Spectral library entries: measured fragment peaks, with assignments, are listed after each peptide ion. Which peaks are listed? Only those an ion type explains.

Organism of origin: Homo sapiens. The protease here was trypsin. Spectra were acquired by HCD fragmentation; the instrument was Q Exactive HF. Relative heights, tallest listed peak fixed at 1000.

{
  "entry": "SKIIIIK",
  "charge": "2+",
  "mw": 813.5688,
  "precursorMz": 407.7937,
  "ms2": [[129.10,1000,"y1-H2O"],[130.09,135,"y1-NH3"],[147.11,217,"y1"],[198.12,32,"b2-H2O"],[199.11,30,"b2-NH3"],[216.13,125,"b2"],[242.19,35,"y2-H2O"],[260.20,171,"y2"],[311.21,43,"b3-H2O"],[329.22,65,"b3"],[340.26,136,"internal-III"],[373.28,81,"y3"],[442.30,53,"b4"],[486.36,119,"y4"],[555.39,37,"b5"],[599.45,171,"y5"]]
}
Confidence: 99%

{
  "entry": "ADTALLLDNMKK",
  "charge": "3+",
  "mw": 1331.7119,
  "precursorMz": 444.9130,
  "ms2": [[129.10,1000,"y1-H2O"],[130.09,152,"y1-NH3"],[147.11,138,"y1"],[159.08,295,"a2"],[187.07,320,"b2"],[270.11,348,"b3-H2O"],[275.21,175,"y2"],[286.18,114,"internal-TAL"],[288.12,136,"b3"],[343.16,115,"internal-LDN"],[520.29,153,"y4"],[635.32,239,"y5"],[748.40,402,"y6"],[861.49,279,"y7"]]
}
Confidence: 99%